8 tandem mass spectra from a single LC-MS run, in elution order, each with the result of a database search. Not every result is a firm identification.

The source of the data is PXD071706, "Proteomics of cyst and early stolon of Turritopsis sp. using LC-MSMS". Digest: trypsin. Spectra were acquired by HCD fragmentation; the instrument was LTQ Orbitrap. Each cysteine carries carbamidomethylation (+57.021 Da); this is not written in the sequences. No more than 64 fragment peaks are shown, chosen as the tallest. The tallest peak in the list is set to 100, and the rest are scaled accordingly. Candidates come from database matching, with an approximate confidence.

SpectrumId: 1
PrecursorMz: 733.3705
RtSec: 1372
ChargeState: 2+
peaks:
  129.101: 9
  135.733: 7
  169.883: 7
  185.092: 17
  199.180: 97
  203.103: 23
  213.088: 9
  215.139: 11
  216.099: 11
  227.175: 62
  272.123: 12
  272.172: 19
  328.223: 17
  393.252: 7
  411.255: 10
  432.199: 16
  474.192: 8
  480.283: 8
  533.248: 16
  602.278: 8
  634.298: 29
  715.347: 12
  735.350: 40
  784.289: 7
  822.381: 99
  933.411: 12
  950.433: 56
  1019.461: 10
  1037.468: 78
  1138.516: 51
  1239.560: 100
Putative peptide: none found

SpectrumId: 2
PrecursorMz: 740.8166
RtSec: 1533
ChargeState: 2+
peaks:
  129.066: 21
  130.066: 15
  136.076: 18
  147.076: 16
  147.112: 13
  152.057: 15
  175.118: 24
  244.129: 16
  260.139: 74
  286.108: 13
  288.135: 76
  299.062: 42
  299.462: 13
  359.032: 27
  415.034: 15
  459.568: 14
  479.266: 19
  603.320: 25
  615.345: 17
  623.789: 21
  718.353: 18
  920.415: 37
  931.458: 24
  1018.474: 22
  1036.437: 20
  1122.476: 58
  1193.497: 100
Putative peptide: no peptide assigned

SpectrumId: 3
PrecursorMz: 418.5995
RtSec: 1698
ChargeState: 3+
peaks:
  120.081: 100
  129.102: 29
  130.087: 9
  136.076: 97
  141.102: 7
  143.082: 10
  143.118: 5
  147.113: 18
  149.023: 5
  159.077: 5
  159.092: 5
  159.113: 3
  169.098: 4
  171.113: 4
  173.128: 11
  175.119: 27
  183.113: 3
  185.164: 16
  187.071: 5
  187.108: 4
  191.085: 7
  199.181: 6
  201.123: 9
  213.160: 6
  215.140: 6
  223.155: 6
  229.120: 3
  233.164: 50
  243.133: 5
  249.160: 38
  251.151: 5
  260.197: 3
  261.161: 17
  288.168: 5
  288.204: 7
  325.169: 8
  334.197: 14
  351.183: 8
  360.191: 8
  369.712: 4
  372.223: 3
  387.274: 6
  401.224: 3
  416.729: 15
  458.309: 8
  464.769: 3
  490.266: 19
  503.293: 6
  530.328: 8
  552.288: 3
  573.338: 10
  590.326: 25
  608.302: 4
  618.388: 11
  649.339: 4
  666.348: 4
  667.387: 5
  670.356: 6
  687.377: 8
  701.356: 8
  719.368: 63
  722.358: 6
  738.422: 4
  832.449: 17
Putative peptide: VLIVAEKPSVAK
Estimated confidence: less likely
Not ruled out: none in contention
Matched peaks: 129.102 (y1-H2O); 130.087 (y1-NH3); 147.113 (y1); 159.113 (y3++); 185.164 (a2); 201.123 (y2-NH3); 213.160 (b2); 251.151 (y5++); 464.769 (y9++)

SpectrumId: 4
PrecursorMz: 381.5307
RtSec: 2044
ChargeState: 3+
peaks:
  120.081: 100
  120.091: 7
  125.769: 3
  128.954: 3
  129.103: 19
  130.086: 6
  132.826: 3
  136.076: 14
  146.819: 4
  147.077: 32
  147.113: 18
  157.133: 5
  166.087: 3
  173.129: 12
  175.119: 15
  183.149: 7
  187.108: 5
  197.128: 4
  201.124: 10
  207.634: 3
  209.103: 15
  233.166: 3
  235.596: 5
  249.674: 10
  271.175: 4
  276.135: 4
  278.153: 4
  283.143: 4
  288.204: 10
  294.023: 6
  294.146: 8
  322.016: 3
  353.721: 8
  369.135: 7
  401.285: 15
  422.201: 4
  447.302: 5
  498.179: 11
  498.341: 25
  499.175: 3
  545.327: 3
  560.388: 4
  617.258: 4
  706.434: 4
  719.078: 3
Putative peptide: AHCEFPLLR
Estimated confidence: almost certain
Not ruled out: none in contention
Molecular formula: C51H79N15O13S
Matched peaks: 120.081 (imm. F); 175.119 (y1); 209.103 (b2); 249.674 (y4++); 271.175 (y2-NH3); 288.204 (y2); 369.135 (b3); 401.285 (y3); 498.179 (b4); 498.341 (y4)

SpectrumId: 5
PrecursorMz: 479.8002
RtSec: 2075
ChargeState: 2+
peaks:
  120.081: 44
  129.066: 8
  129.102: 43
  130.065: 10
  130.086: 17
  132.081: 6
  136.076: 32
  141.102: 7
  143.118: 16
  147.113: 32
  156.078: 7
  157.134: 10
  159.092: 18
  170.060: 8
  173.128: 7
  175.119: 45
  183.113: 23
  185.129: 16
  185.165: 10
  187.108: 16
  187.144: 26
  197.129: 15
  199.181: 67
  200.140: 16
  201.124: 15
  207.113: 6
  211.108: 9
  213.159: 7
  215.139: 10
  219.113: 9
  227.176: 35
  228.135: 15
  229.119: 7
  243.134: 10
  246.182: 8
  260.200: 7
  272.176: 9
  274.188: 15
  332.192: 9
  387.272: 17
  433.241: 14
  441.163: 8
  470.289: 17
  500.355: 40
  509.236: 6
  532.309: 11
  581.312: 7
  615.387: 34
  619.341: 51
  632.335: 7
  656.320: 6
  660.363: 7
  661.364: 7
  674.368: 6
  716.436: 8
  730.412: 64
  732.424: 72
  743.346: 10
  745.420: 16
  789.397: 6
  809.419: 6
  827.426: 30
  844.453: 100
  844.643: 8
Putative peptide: LLISVTGGAK
Estimated confidence: highly likely
Not ruled out: none in contention
Molecular formula: C43H79N11O13
Matched peaks: 129.102 (y1-H2O); 130.086 (y1-NH3); 147.113 (y1); 199.181 (a2); 200.140 (y2-H2O); 201.124 (y2-NH3); 227.176 (b2); 332.192 (y4); 433.241 (y5); 532.309 (y6); 619.341 (y7); 732.424 (y8)

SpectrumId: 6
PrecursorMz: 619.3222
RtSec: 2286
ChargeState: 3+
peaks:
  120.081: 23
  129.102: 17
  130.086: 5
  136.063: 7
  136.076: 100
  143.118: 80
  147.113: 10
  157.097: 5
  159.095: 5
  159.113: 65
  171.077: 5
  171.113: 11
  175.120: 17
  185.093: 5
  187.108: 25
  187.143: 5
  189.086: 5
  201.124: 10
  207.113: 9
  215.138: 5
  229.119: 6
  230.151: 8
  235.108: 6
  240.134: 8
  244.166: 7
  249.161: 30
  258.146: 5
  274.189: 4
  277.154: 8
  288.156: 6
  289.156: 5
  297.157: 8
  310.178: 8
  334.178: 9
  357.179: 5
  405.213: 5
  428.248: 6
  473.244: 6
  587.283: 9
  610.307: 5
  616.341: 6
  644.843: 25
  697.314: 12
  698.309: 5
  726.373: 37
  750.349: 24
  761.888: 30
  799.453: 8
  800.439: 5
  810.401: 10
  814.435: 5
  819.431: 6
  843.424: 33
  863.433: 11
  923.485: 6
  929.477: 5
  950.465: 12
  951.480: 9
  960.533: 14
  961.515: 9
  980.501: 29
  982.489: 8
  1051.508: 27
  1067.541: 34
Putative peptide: GIYAYGFERPSAIQQR
Estimated confidence: highly likely
Not ruled out: none in contention
Molecular formula: C84H126N24O24
Matched peaks: 120.081 (imm. F); 136.076 (imm. Y); 143.118 (a2); 157.097 (int(PS-CO)); 171.113 (b2); 175.120 (y1); 185.093 (int(PS)); 207.113 (int(YA-CO)); 235.108 (int(YA)); 249.161 (int(IY-CO)); 277.154 (int(IY)); 334.178 (b3); 405.213 (b4); 616.341 (y10++); 644.843 (y11++); 726.373 (y12++); 761.888 (y13++); 799.453 (y7); 843.424 (y14++); 1067.541 (y9-NH3)

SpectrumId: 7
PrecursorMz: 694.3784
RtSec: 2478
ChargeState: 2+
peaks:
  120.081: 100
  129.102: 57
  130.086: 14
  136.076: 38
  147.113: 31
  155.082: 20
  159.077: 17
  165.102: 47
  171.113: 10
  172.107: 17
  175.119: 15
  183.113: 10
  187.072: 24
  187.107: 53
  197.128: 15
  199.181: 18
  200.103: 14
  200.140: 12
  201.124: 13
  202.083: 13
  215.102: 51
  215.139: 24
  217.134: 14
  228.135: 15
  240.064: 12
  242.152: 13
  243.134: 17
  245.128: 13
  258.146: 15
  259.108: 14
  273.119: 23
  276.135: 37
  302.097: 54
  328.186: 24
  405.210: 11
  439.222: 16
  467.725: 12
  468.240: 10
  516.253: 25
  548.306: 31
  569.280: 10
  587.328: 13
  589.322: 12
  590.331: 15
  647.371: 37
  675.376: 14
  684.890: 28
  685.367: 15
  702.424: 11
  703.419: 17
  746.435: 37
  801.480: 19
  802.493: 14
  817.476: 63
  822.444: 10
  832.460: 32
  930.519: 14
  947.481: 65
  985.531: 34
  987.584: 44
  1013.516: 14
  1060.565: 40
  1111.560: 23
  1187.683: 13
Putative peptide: GEDVGLAVVGGSISK
Estimated confidence: almost certain
Not ruled out: none in contention
Molecular formula: C59H102N16O22
Matched peaks: 129.102 (y1-H2O); 130.086 (y1-NH3); 147.113 (y1); 159.077 (a2); 187.072 (b2); 202.083 (int(GGS)); 242.152 (int(GLA)); 258.146 (int(GSI)); 302.097 (b3); 548.306 (y6); 647.371 (y7); 685.367 (prec-H2O++); 746.435 (y8); 817.476 (y9); 822.444 (b9-H2O); 987.584 (y11)

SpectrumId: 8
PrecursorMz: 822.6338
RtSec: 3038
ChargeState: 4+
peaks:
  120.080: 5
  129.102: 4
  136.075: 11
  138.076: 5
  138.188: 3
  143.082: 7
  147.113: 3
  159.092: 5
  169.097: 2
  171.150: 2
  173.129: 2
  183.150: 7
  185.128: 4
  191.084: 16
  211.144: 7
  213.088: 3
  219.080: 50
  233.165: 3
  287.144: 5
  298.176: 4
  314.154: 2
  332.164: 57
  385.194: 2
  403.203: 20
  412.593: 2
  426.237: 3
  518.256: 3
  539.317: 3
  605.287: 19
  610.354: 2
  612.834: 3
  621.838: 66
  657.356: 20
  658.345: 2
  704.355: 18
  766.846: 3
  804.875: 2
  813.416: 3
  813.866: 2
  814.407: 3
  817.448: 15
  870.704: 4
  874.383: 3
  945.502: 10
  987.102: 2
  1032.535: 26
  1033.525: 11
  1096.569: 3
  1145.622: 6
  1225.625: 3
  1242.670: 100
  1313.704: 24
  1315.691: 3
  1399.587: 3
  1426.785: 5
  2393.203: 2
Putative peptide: no confident match